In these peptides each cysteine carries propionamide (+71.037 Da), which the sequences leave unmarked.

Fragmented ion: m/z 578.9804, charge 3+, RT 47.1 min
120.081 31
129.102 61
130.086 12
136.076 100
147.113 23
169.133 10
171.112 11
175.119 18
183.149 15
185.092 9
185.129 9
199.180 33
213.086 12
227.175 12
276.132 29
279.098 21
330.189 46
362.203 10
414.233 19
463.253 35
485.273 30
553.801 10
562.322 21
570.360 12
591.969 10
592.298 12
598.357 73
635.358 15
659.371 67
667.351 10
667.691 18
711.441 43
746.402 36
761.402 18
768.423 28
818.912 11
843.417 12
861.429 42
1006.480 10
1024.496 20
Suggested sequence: GDKIAIIYDSPVTNTK [confident, 99%]
Molecular formula: C77H127N19O26 | Monoisotopic mass: 1733.9200 Da | Precursor mass error: -0.3 ppm | Explained intensity: 75% | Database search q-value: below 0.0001 | From protein: Acyl-CoA synthetase short-chain family member 3, mitochondrial (ACSS3, A7MB45) | Residues: 125-140 | Organism: Bos taurus | Order not fixed by the main ion series: G1-I4, N14-T15
Peak identities:
147.113 → y1+
362.203 → y3+
463.253 → y4+
562.322 → y5+
659.371 → y6+
330.189 → y6++
746.402 → y7+
861.429 → y8+
1024.496 → y9+
414.233 → b4+
485.273 → b5+
598.357 → b6+
711.441 → b7+
129.102 → y1-H2O+
130.086 → y1-NH3+
843.417 → y8-H2O+
1006.480 → y9-H2O+
570.360 → a6+
185.092 → internal-SP
185.129 → internal-IA
199.180 → internal-II-CO
227.175 → internal-II
279.098 → internal-YD
136.076 → imm Y

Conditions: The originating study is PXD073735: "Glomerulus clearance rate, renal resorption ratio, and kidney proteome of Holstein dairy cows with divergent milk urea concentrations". Sample origin: Bos taurus. Sample conditions: strain: German Holstein; material: kidney cortex and medulla; medium: total mixed ration, 15% crude protein. Enzymatic digestion was performed using trypsin. The instrument was Q Exactive HF.